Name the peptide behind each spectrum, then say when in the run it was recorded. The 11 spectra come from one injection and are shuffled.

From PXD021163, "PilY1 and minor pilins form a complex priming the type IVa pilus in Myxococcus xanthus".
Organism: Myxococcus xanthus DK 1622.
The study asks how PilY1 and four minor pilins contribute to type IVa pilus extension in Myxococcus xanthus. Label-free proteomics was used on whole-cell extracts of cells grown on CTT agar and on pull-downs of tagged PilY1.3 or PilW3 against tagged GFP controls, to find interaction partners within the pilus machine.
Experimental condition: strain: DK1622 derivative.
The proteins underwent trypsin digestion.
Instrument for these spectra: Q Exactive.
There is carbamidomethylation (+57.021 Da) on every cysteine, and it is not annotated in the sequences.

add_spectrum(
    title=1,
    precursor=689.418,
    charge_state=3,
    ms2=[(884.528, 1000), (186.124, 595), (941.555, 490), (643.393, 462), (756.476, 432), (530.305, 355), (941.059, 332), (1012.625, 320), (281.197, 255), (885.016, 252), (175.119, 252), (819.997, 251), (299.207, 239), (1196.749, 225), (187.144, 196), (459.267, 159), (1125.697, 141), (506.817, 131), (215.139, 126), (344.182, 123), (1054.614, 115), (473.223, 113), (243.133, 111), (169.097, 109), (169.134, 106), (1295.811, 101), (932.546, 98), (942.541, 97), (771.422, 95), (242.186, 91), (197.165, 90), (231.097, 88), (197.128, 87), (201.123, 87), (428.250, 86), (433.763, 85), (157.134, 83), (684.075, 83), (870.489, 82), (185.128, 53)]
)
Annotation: 175.119 -> y1+ +R; 459.267 -> y4+ +NGL; 530.305 -> y5+ +A; 643.393 -> y6+ +L; 756.476 -> y7+ +L; 884.528 -> y8+ +Q; 1012.625 -> y9+ +K; 506.817 -> y9++; 1125.697 -> y10+ +L; 1196.749 -> y11+ +A; 1295.811 -> y12+ +V; 819.997 -> y15++ +TEL; 941.059 -> y17++ +LE; 186.124 -> b2+ +GK; 299.207 -> b3+ +L; 428.250 -> b4+ +E; 771.422 -> b7+ +TEL; 870.489 -> b8+ +V; 1054.614 -> b10+ +AL; 932.546 -> y17-NH3++; 169.097 -> b2-NH3+; 281.197 -> b3-H2O+; 157.134 -> internal AL-CO; 185.128 -> internal AL; 215.139 -> internal LE-CO; 231.097 -> internal ET; 242.186 -> internal KL; 243.133 -> internal LE; 344.182 -> internal LET; 473.223 -> internal LETE; 941.555 -> y17++ 13C
Assignment: GKLETELVALKQLLANGLR (0.99)
RT: 108.0 min

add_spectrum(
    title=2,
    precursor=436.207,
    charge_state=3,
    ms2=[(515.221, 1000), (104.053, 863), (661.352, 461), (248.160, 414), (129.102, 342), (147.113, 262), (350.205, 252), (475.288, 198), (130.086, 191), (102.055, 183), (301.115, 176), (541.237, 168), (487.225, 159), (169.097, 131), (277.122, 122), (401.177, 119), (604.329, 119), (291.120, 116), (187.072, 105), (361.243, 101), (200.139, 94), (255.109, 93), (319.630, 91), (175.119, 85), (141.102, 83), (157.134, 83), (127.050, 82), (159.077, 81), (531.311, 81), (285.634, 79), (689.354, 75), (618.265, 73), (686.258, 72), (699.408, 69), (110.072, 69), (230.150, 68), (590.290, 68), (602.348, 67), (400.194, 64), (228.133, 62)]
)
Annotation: 147.113 -> y1+ +K; 248.160 -> y2+ +T; 361.243 -> y3+ +I; 475.288 -> y4+ +N; 604.329 -> y5+ +E; 661.352 -> y6+ +G; 401.177 -> b3+ +DRE; 515.221 -> b4+ +N; 129.102 -> y1-H2O+; 130.086 -> y1-NH3+; 230.150 -> y2-H2O+; 255.109 -> b2-NH3+; 686.258 -> b6-NH3+; 487.225 -> a4+; 159.077 -> internal GE-CO; 187.072 -> internal GE; 200.139 -> internal NI-CO; 228.133 -> internal NI; 301.115 -> internal GEN; 400.194 -> internal REN; 102.055 -> imm E; 104.053 -> imm M
Assignment: DRENMGENITK (0.99)
RT: 14.6 min

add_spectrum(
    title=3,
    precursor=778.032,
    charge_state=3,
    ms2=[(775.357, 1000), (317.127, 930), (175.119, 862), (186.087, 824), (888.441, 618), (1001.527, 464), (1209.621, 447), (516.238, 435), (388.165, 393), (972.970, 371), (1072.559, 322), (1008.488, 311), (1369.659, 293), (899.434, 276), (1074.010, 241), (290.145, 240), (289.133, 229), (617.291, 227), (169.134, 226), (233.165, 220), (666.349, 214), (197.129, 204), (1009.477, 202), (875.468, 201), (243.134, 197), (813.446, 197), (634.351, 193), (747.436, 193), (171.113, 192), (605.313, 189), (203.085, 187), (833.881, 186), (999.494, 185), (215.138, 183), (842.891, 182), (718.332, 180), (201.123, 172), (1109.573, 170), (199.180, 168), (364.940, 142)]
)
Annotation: 175.119 -> y1+ +R; 290.145 -> y2+ +D; 516.238 -> y4+ +PE; 617.291 -> y5+ +T; 718.332 -> y6+ +T; 775.357 -> y7+ +G; 888.441 -> y8+ +L; 1001.527 -> y9+ +L; 1072.559 -> y10+ +A; 1209.621 -> y11+ +H; 605.313 -> y11++; 1369.659 -> y12+ +C; 842.891 -> y14++ +EW; 899.434 -> y15++ +I; 972.970 -> y16++ +F; 1008.488 -> y17++ +A; 1074.010 -> y18++ +M; 186.087 -> b2+ +NA; 317.127 -> b3+ +M; 388.165 -> b4+ +A; 833.881 -> y14-H2O++; 999.494 -> y17-H2O++; 289.133 -> a3+; 171.113 -> internal LG; 203.085 -> internal AM; 215.138 -> internal IE-CO; 243.134 -> internal IE
Assignment: NAMAFIEWCHALLGTTPEDR (0.99)
RT: 95.8 min

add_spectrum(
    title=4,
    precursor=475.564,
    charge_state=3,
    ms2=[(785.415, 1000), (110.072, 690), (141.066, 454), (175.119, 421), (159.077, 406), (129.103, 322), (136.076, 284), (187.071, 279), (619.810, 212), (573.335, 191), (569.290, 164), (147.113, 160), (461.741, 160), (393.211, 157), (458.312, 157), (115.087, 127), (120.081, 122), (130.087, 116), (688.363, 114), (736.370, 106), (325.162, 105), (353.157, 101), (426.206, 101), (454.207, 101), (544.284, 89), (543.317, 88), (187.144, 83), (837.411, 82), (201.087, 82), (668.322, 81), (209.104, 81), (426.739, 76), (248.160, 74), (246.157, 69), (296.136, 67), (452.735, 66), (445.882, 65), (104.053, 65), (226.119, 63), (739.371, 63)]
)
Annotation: 175.119 -> y1+ +R; 458.312 -> y4+ +AIV; 573.335 -> y5+ +D; 688.363 -> y6+ +D; 785.415 -> y7+ +P; 393.211 -> y7++; 461.741 -> y8++ +H; 569.290 -> y11++ +GSA; 619.810 -> y12++ +T; 187.071 -> b2+ +AD; 452.735 -> y8-H2O++; 668.322 -> y13-H2O++; 159.077 -> a2+; 209.104 -> internal AH; 296.136 -> internal SAH; 353.157 -> internal GSAH; 110.072 -> imm H
Assignment: ADTGSAHPDDAIVR (0.99)
RT: 17.7 min

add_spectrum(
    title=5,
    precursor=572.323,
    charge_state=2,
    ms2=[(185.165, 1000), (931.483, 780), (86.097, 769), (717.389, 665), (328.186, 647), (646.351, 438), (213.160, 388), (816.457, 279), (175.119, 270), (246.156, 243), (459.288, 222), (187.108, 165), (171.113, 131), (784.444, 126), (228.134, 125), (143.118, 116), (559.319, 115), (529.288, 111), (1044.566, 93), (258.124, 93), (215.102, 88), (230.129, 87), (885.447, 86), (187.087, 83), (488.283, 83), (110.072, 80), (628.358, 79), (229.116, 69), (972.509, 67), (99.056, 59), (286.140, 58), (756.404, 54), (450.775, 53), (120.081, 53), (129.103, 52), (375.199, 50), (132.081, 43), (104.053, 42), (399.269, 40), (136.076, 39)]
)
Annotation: 175.119 -> y1+ +R; 246.156 -> y2+ +A; 375.199 -> y3+ +E; 488.283 -> y4+ +L; 559.319 -> y5+ +A; 646.351 -> y6+ +S; 717.389 -> y7+ +A; 816.457 -> y8+ +V; 931.483 -> y9+ +D; 1044.566 -> y10+ +L; 213.160 -> b2+ +VL; 328.186 -> b3+ +D; 185.165 -> a2+; 143.118 -> internal VA-CO; 171.113 -> internal VA; 187.108 -> internal DV-CO; 215.102 -> internal DV; 286.140 -> internal DVA; 86.097 -> imm L/I
Assignment: VLDVASALEAR (0.99)
RT: 60.9 min

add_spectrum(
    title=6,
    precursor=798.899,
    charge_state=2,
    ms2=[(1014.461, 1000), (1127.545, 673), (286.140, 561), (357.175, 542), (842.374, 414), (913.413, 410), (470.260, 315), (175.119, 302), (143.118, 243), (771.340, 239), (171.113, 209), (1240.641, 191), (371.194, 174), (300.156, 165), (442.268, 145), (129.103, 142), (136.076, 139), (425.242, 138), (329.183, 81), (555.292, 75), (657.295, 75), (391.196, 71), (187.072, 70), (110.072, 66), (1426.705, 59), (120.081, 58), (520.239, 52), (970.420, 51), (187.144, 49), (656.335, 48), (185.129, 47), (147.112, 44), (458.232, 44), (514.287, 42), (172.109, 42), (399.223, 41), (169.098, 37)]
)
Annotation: 175.119 -> y1+ +R; 391.196 -> y3+ +SE; 520.239 -> y4+ +E; 657.295 -> y5+ +H; 771.340 -> y6+ +N; 842.374 -> y7+ +A; 913.413 -> y8+ +A; 1014.461 -> y9+ +T; 1127.545 -> y10+ +L; 1240.641 -> y11+ +L; 656.335 -> y12++ +A; 1426.705 -> y13+ +D; 171.113 -> b2+ +AV; 286.140 -> b3+ +D; 357.175 -> b4+ +A; 470.260 -> b5+ +L; 143.118 -> a2+; 329.183 -> a4+; 442.268 -> a5+; 185.129 -> internal AL; 187.072 -> internal DA; 300.156 -> internal DAL; 399.223 -> internal VDAL; 110.072 -> imm H
Assignment: AVDALLTAANHESER (0.90)
RT: 41.2 min

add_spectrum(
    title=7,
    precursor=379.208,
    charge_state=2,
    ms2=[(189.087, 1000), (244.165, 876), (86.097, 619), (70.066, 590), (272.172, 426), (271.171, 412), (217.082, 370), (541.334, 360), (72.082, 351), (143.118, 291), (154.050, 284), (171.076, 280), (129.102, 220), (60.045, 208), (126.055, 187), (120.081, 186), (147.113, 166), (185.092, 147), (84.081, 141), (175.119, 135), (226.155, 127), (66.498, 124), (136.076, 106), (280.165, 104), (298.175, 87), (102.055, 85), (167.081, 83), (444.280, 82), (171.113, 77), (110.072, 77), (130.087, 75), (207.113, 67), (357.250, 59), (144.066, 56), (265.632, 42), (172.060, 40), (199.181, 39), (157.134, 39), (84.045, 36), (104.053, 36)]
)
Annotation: 147.113 -> y1+ +K; 244.165 -> y2+ +P; 357.250 -> y3+ +I; 444.280 -> y4+ +S; 541.334 -> y5+ +P; 271.171 -> y5++; 217.082 -> b2+ +SE; 129.102 -> y1-H2O+; 130.087 -> y1-NH3+; 226.155 -> y2-H2O+; 60.045 -> a1+; 189.087 -> a2+; 167.081 -> internal PS-H2O; 185.092 -> internal PS; 280.165 -> internal PSI-H2O; 298.175 -> internal PSI; 70.066 -> imm P; 84.045 -> imm E-H2O; 84.081 -> imm K-NH3; 86.097 -> imm L/I; 102.055 -> imm E
Assignment: SEPSIPK (0.99)
RT: 18.9 min

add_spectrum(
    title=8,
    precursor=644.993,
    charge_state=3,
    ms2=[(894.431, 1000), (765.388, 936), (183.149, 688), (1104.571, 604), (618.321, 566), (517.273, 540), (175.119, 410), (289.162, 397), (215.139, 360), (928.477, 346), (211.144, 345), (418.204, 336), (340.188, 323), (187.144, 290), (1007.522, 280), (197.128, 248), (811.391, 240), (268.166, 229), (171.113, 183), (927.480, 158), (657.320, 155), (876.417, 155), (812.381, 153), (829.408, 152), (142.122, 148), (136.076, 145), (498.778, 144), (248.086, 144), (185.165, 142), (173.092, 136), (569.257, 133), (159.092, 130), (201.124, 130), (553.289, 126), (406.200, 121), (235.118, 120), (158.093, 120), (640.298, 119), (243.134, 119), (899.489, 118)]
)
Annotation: 175.119 -> y1+ +R; 289.162 -> y2+ +N; 418.204 -> y3+ +E; 517.273 -> y4+ +V; 618.321 -> y5+ +T; 765.388 -> y6+ +F; 894.431 -> y7+ +E; 1007.522 -> y8+ +I; 1104.571 -> y9+ +P; 215.139 -> b2+ +LT; 657.320 -> b7+; 829.408 -> b9+ +AT; 158.093 -> y1-NH3+; 876.417 -> y7-H2O+; 197.128 -> b2-H2O+; 268.166 -> b3-H2O+; 569.257 -> b6-NH3+; 640.298 -> b7-NH3+; 811.391 -> b9-H2O+; 812.381 -> b9-NH3+; 187.144 -> a2+; 173.092 -> internal TA; 183.149 -> internal PI-CO; 201.124 -> internal TV; 211.144 -> internal PI; 243.134 -> internal IE; 340.188 -> internal PIE
Assignment: LTAADNAATPIEFTVENR (0.99)
RT: 64.2 min

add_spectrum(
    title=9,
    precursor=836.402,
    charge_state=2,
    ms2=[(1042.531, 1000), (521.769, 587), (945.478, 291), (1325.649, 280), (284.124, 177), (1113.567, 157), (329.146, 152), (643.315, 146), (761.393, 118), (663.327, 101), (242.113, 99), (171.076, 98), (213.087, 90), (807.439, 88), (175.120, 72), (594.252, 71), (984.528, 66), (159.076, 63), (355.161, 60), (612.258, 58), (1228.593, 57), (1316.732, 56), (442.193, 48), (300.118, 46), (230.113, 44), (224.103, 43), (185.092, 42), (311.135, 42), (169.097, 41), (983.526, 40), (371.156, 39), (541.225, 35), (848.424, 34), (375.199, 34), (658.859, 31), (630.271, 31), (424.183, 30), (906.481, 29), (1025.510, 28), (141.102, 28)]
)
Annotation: 175.120 -> y1+ +R; 375.199 -> y3+ +AE; 761.393 -> y7+; 848.424 -> y8+ +S; 945.478 -> y9+ +P; 1042.531 -> y10+ +P; 521.769 -> y10++; 1113.567 -> y11+ +A; 1228.593 -> y12+ +D; 1325.649 -> y13+ +P; 663.327 -> y13++; 159.076 -> b2+ +AS; 630.271 -> b7+; 1025.510 -> y10-NH3+; 242.113 -> b3-H2O+; 329.146 -> b4-H2O+; 541.225 -> b6-H2O+; 612.258 -> b7-H2O+; 141.102 -> internal AP-CO; 169.097 -> internal AP; 185.092 -> internal SP; 213.087 -> internal PD; 284.124 -> internal PDA; 300.118 -> internal SPD; 371.156 -> internal SPDA
Assignment: ASTSPDAPPSPAAFAER (0.99)
RT: 45.8 min

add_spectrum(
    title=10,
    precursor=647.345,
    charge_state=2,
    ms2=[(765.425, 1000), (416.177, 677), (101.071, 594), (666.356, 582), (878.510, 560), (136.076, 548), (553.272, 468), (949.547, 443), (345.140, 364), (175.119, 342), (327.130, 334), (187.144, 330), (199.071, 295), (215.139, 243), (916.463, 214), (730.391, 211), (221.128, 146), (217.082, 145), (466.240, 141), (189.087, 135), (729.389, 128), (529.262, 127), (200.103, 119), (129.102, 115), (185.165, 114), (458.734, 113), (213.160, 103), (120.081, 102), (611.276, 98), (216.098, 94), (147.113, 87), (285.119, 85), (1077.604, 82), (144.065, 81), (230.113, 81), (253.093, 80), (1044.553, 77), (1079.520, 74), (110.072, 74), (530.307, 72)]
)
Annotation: 175.119 -> y1+ +R; 466.240 -> y3+ +YQ; 553.272 -> y4+ +S; 666.356 -> y5+ +L; 765.425 -> y6+ +V; 878.510 -> y7+ +I; 949.547 -> y8+ +A; 1077.604 -> y9+ +Q; 217.082 -> b2+ +DT; 345.140 -> b3+ +Q; 416.177 -> b4+ +A; 529.262 -> b5+ +I; 199.071 -> b2-H2O+; 327.130 -> b3-H2O+; 189.087 -> a2+; 185.165 -> internal IV-CO; 200.103 -> internal QA; 213.160 -> internal IV; 230.113 -> internal TQ; 101.071 -> imm Q; 136.076 -> imm Y
Assignment: DTQAIVLSYQR (0.99)
RT: 47.7 min

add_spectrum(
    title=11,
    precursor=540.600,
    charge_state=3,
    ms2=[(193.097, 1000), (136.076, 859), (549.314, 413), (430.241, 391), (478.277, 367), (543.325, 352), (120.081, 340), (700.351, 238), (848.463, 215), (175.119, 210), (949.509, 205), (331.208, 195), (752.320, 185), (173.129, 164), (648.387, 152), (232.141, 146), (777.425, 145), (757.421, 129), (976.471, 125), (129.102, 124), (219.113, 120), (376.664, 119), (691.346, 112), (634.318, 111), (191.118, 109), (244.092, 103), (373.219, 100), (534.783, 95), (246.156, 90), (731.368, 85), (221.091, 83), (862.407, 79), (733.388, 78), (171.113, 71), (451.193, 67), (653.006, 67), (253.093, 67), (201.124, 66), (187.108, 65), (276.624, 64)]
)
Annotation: 175.119 -> y1+ +R; 232.141 -> y2+ +G; 331.208 -> y3+ +V; 478.277 -> y4+ +F; 549.314 -> y5+ +A; 648.387 -> y6+ +V; 777.425 -> y7+ +E; 848.463 -> y8+ +A; 949.509 -> y9+ +T; 700.351 -> y13++; 221.091 -> b2+ +GY; 534.783 -> y10-H2O++; 691.346 -> y13-H2O++; 193.097 -> a2+; 171.113 -> internal VA; 191.118 -> internal AF-CO; 219.113 -> internal AF; 253.093 -> internal DH; 451.193 -> internal PTDH; 120.081 -> imm F; 136.076 -> imm Y
Assignment: GYPTDHTAEVAFVGR (0.99)
RT: 42.8 min